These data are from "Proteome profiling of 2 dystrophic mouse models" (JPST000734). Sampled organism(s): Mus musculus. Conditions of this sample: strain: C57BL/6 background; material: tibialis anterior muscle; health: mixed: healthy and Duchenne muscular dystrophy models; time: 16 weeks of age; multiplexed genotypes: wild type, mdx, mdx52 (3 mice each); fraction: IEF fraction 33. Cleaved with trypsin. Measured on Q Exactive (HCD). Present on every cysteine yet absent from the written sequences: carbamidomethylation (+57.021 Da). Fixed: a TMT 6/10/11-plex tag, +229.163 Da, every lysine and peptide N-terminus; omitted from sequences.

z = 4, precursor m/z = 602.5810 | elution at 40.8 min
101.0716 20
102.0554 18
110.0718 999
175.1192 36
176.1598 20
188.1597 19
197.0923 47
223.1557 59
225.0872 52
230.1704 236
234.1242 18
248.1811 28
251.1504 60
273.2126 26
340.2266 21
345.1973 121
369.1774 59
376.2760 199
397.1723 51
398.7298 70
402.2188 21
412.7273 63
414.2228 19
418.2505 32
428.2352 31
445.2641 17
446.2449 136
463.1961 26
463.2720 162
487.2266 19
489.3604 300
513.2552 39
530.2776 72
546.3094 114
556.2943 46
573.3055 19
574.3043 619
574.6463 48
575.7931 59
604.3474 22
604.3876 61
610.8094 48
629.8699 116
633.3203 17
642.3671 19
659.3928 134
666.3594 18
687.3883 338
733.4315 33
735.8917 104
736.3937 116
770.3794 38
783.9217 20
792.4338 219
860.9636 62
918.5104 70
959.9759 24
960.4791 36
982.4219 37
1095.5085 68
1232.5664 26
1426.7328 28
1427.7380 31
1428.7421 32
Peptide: DTQLHLDD[Dehydrated]ALRGQEDLK (0.45); else DTQLHLD[Dehydrated]DALRGQEDLK (0.45)
Peak assignments, assuming the first: [(101.07, "immonium Q"), (102.06, "immonium E"), (110.07, "immonium H"), (223.16, "LH-CO internal"), (230.17, "cleaved tag"), (251.15, "LH internal"), (345.20, "b1"), (376.28, "y1"), (397.17, "LDD[Dehydrated]A internal"), (412.73, "b5++"), (418.25, "a2"), (428.24, "b2-H2O"), (446.24, "b2"), (463.20, "HLDD[Dehydrated] internal"), (489.36, "y2"), (546.31, "a3"), (556.29, "b3-H2O"), (574.30, "b3"), (604.39, "y3"), (610.81, "b9++"), (629.87, "y9++"), (659.39, "a4"), (687.39, "b4"), (733.43, "y4"), (735.89, "y11++"), (736.39, "b11-H2O++"), (783.92, "y12-NH3++"), (792.43, "y12++"), (860.96, "y13++"), (918.51, "y6"), (959.98, "b15++"), (960.48, "b15++ M+1")]